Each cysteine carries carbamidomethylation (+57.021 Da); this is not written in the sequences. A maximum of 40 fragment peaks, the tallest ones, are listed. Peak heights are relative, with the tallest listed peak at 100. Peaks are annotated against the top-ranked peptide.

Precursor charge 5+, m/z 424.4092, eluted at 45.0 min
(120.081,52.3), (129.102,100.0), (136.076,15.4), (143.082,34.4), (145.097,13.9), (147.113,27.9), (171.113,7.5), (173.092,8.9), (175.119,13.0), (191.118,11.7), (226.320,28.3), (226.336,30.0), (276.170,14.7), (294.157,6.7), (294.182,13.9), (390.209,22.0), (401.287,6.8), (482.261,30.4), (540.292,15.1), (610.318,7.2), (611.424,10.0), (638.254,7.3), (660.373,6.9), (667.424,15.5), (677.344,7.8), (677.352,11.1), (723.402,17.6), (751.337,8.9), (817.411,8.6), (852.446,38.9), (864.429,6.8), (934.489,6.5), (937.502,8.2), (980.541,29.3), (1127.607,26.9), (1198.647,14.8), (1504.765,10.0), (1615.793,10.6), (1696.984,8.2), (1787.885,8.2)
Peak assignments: {"175.119": "y1 +R", "540.292": "y4 +AFF", "677.352": "y5 +H", "934.489": "y7 +KE", "1504.765": "y12", "817.411": "y13 2+ +E", "1787.885": "y15 +GP", "171.113": "b2 +LG", "1615.793": "y13-H2O", "120.081": "imm F"}
Top candidate: LGCGPEGERDIKEHAFFR (confidence 0.90)
Mods: only the fixed ones
Calculated monoisotopic mass: 2117.0113 Da
Error: -0.8 ppm
Explained intensity: 20%
Measured neutral mass: 2117.010 Da
Residues whose order the peaks leave open: L1-G2, G4-P5, G7-I11, K12-E13, A15-F17

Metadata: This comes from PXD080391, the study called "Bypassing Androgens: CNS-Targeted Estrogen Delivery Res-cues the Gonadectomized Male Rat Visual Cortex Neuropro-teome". The sample was obtained from Rattus norvegicus. Sample details: strain: Brown Norway; material: visual cortex. Cleaved with trypsin. Instrument for these spectra: Orbitrap Exploris 480.